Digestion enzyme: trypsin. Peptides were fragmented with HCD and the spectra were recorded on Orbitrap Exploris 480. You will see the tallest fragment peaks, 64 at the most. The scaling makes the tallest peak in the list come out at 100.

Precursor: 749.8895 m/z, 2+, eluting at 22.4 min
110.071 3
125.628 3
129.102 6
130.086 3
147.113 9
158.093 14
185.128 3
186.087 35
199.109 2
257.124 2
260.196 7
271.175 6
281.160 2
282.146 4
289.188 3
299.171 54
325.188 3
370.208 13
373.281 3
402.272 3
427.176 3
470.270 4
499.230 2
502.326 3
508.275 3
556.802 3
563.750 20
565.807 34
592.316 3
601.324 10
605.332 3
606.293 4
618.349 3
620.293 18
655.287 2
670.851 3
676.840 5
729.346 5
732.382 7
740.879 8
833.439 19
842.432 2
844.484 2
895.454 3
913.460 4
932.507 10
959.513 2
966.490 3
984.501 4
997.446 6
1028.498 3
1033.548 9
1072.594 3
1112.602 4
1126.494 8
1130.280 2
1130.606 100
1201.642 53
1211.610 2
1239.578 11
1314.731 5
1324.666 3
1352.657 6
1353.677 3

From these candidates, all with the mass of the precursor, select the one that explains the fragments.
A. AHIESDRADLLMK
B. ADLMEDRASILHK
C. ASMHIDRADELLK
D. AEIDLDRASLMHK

C (ASMHIDRADELLK).

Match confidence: 0.99
Ions assigned:
| m/z | ion |
|---|---|
| 110.071 | H immonium |
| 129.102 | y1-H2O |
| 130.086 | y1-NH3 |
| 147.113 | y1 |
| 260.196 | y2 |
| 373.281 | y3 |
| 427.176 | b4 |
| 499.230 | b9^2 |
| 502.326 | y4 |
| 563.750 | b10^2 |
| 605.332 | y10^2 |
| 620.293 | b11^2 |
| 655.287 | b6 |
| 670.851 | y11^2 |
| 676.840 | b12^2 |
| 740.879 | p-H2O^2 |
| 844.484 | y7 |
| 959.513 | y8 |
| 997.446 | b9 |
| 1072.594 | y9 |
| 1126.494 | b10 |
| 1239.578 | b11 |
| 1324.666 | a12 |
| 1352.657 | b12 |